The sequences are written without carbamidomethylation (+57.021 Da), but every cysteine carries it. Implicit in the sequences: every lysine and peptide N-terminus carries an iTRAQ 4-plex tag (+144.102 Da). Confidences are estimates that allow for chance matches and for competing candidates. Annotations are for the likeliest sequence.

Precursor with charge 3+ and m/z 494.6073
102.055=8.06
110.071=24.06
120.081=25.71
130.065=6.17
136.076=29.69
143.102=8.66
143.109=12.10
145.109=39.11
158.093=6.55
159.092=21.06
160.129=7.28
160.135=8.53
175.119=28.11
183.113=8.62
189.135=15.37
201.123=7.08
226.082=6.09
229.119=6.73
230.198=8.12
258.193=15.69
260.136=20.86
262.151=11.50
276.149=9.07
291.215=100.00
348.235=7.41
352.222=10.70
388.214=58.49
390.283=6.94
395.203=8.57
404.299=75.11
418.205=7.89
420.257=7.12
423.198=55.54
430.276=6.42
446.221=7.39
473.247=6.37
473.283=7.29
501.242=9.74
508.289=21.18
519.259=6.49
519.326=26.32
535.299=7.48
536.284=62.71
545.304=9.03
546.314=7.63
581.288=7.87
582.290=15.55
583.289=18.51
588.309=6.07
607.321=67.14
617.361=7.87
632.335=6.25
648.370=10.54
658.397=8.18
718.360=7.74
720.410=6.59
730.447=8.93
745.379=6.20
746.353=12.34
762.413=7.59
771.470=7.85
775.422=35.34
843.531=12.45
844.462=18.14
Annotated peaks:
mz,ion
291.215,y(1)
404.299,y(2)
607.321,b(4)
536.284,b(3)
423.198,b(2)
145.109,whole tag
136.076,Y immonium
519.326,y(3)
508.289,a(3)
260.136,b(1)
648.370,y(4)
395.203,a(2)
102.055,E immonium
762.413,y(5)
201.123,DL-28 internal
229.119,DL internal
720.410,b(5)
745.379,y(5)-17
Call: DYIALNEDLK, more likely than not, 70%; else DYLALNEDLK, less likely, 30%
These differ only by I and L, which have the same mass.

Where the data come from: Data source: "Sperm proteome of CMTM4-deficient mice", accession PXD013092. Sampled organism(s): Mus musculus. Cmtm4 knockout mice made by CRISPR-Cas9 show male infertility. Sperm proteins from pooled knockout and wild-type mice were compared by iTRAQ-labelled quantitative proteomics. Recorded for this sample: material: sperm; itraq mix: Cmtm4 knockout and wild type. enzyme=trypsin. Acquired on Q Exactive.